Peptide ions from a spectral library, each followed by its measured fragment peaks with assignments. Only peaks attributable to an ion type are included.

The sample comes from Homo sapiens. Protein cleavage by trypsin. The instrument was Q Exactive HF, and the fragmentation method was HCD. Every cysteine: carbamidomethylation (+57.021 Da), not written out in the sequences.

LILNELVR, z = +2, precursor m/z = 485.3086
158.092 [3] "y1-17"
175.119 [13] "y1"
199.180 [74] "a2"
227.175 [20] "b2"
228.134 [6] "internal-LN"
357.178 [4] "internal-LNE"
387.271 [8] "y3"
516.315 [10] "y4"
630.357 [33] "y5"
726.416 [4] "y6-17"
743.441 [100] "y6"
856.526 [12] "y7"
Probability correct: 99%

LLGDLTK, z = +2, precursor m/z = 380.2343
129.102 [24] "y1-18"
130.086 [11] "y1-17"
143.118 [9] "internal-LG-28"
147.113 [29] "y1"
171.113 [5] "internal-LG"
187.144 [4] "internal-LT-28"
197.128 [5] "internal-LT-18"
199.180 [85] "a2"
215.139 [7] "internal-LT"
227.175 [10] "b2"
230.149 [9] "y2-18"
248.160 [48] "y2"
258.145 [3] "y5-18(2+)"
286.139 [38] "internal-LGD"
330.167 [3] "internal-DLT"
343.234 [4] "y3-18"
361.244 [25] "y3"
371.230 [7] "p-18(2+)"
387.187 [17] "internal-GDLT"
399.223 [4] "b4"
476.271 [4] "y4"
515.281 [6] "y5-18"
533.293 [100] "y5"
628.364 [5] "y6-18"
646.377 [60] "y6"
Probability correct: 99%

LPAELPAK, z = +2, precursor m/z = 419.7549
129.102 [26] "y1-18"
130.086 [20] "y1-17"
141.102 [25] "internal-PA-28"
147.113 [29] "y1"
169.097 [27] "internal-PA"
183.149 [16] "a2"
201.087 [5] "internal-AE"
201.124 [4] "y2-17"
211.144 [9] "b2"
218.150 [5] "y2"
297.192 [4] "y3-18"
298.139 [22] "internal-PAE"
315.203 [66] "y3"
363.213 [100] "y7(2+)"
383.228 [5] "a4"
411.224 [22] "b4"
428.287 [17] "y4"
508.280 [4] "internal-PAELP"
539.317 [5] "y5-18"
557.329 [24] "y5"
579.313 [5] "internal-PAELPA"
628.366 [59] "y6"
725.422 [28] "y7"
Probability correct: 99%

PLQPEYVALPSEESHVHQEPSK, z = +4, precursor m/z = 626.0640
129.102 [10] "y1-18"
136.076 [100] "imm(Y)"
147.113 [10] "y1"
157.097 [8] "y3-18(2+)"
157.133 [58] "internal-AL-28"
167.081 [8] "internal-PS-18"
185.092 [13] "internal-PS"
185.128 [24] "internal-AL"
211.144 [7] "b2"
234.145 [6] "y2"
265.118 [17] "internal-EY-28"
280.165 [7] "internal-LPS-18"
293.113 [28] "internal-EY"
298.176 [8] "internal-LPS"
331.197 [33] "y3"
339.202 [22] "b3"
390.166 [8] "internal-PEY"
497.566 [19] "y13(3+)"
497.901 [26] "y13(3+) iso1"
560.271 [11] "internal-PEYVA"
565.298 [18] "b5"
588.300 [6] "y5"
653.805 [6] "y11(2+)"
667.268 [8] "internal-PSEESH"
688.317 [6] "y12-18(2+)"
697.320 [22] "y12(2+)"
725.358 [18] "y6"
728.361 [36] "b6"
736.842 [10] "y13-18(2+)"
745.847 [81] "y13(2+)"
802.393 [6] "y14(2+)"
824.430 [6] "y7"
827.431 [19] "b7"
898.466 [21] "b8"
961.484 [6] "y8"
1048.511 [6] "y9"
1049.512 [7] "y9 iso1"
Probability correct: 99%